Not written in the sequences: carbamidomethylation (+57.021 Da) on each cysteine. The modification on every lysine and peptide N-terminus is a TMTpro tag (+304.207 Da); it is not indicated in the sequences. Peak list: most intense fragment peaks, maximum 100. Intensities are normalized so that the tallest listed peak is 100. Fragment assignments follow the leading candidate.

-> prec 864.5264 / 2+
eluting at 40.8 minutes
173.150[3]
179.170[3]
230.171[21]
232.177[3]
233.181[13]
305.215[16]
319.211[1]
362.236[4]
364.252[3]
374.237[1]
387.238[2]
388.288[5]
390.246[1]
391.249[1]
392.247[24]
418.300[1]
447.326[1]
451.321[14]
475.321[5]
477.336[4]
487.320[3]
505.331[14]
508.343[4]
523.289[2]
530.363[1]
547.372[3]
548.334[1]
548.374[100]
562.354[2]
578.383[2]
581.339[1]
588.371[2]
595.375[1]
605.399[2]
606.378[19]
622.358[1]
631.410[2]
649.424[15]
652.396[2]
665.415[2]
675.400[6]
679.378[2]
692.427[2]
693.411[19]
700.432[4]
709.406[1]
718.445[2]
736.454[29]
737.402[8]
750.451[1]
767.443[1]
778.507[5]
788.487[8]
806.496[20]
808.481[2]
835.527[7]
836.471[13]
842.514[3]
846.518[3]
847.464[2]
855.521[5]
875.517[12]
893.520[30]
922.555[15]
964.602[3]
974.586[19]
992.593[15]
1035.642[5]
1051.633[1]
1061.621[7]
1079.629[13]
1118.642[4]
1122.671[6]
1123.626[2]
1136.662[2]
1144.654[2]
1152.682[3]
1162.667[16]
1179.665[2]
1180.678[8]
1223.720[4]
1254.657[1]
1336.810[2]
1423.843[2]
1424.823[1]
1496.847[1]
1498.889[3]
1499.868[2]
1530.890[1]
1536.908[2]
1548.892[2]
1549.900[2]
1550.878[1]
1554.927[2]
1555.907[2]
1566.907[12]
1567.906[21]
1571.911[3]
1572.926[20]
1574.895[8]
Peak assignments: 451.321: y1 +K, 548.374: y2 +P, 649.424: y3 +T, 736.454: y4 +S, 835.527: y5 +V, 922.555: y6 +S, 1035.642: y7 +L, 1122.671: y8 +S, 1223.720: y9 +T, 1336.810: y10 +L, 392.247: b1 +S, 505.331: b2 +L, 606.378: b3 +T, 693.411: b4 +S, 806.496: b5 +L, 893.520: b6 +S, 992.593: b7 +V, 1079.629: b8 +S, 1180.678: b9 +T, 530.363: y2-18, 631.410: y3-18, 718.445: y4-18, 487.320: b2-18, 588.371: b3-18, 675.400: b4-18, 788.487: b5-18, 875.517: b6-18, 974.586: b7-18, 1061.621: b8-18, 1162.667: b9-18, 364.252: a1, 477.336: a2, 578.383: a3, 665.415: a4, 964.602: a7, 1051.633: a8, 1152.682: a9, 855.521: precursor-18^2, 305.215: intact tag
Sequence: SLTSLSVSTPK (prob. 0.99)
Mods: only the fixed ones
Molecular formula: C64[13C]14H136N14[15N]4O24
Bonds covered: 10 of 10
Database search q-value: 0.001
Protein's organism: Homo sapiens
Specificity: one end was not made by the enzyme

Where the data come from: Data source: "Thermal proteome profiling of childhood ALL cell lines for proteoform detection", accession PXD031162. Taxon: Homo sapiens. Cells heated 3 min at 8 temperatures (41–63 °C), freeze-thaw lysis, soluble fraction digested with Lys-C/trypsin, TMTpro 16-plex labeled (two cell lines per set), HiRIEF fractionation (pI 3-10), nanoLC C18 on Q Exactive HF, DDA top5 HCD. The sample: material: cells; health: childhood B cell precursor acute lymphoblastic leukemia; extract: soluble protein after heat treatment; fraction: 57. For digestion, trypsin was used. Precursors were fragmented using HCD; instrument: Q Exactive HF.